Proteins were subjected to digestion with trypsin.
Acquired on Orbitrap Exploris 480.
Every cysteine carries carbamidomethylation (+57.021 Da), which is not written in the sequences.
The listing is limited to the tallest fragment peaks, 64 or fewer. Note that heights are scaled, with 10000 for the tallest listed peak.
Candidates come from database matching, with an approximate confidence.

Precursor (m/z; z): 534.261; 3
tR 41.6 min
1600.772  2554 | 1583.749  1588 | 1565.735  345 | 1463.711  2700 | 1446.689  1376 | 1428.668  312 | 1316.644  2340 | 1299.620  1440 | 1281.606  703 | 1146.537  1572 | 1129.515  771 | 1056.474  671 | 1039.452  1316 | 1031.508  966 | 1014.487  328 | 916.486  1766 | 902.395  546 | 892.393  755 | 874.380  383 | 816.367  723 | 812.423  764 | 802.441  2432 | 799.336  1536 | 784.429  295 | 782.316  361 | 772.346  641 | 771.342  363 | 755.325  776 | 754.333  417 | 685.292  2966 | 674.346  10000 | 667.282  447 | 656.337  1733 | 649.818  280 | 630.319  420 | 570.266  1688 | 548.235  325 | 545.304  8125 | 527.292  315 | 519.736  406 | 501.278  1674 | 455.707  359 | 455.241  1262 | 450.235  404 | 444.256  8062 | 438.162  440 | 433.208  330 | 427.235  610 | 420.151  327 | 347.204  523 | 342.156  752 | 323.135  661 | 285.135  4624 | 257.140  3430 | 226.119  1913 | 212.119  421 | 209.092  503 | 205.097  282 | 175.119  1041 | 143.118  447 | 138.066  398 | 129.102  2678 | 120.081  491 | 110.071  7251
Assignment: HFGIDDNKETPATR
Conf.: near certain
PTMs: none
Elemental formula: C68H105N21O24
Intensity explained: 81%
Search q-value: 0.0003
Precursor neutral mass: 1599.761 Da
Assignments: 110.071: immonium H; 120.081: immonium F; 175.119: y1; 205.097: int FG; 257.140: a2; 285.135: b2; 342.156: b3; 347.204: y3; 433.208: int FGID; 444.256: y4; 450.235: y8-NH3^2; 455.241: b4; 455.707: b8-NH3^2; 519.736: b9-H2O^2; 527.292: y5-H2O; 545.304: y5; 570.266: b5; 630.319: y11^2; 649.818: y12-H2O^2; 656.337: y6-H2O; 667.282: b6-H2O; 674.346: y6; 685.292: b6; 771.342: a7; 782.316: b7-NH3; 784.429: y7-H2O; 799.336: b7; 802.441: y7; 916.486: y8; 1014.487: y9-NH3; 1031.508: y9; 1039.452: b9-NH3; 1056.474: b9; 1129.515: y10-NH3; 1146.537: y10; 1299.620: y12-NH3; 1316.644: y12; 1446.689: y13-NH3; 1463.711: y13; 1600.772: parent